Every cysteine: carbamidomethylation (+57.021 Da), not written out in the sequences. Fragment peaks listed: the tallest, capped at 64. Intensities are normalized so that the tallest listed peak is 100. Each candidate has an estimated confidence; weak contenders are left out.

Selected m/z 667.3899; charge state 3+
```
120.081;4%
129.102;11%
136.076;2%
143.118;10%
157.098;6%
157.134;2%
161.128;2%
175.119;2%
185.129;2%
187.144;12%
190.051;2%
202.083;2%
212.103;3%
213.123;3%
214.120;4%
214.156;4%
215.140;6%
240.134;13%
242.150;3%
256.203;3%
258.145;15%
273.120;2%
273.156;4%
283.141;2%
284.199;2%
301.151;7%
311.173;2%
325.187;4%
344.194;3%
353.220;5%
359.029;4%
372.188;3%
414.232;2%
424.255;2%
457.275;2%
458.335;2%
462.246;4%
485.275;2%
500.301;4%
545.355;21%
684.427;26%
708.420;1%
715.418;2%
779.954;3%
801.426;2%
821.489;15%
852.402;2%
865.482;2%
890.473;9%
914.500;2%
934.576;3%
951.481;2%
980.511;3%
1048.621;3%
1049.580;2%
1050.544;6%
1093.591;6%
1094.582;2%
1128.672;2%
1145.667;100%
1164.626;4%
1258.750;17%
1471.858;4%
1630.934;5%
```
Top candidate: unassigned
Neutral mass: 1999.148 Da

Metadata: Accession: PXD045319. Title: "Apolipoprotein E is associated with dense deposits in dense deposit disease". The sample analysed here came from Homo sapiens. Sample conditions: material: laser-microdissected glomeruli (FFPE kidney biopsy). Protease for the digest: trypsin.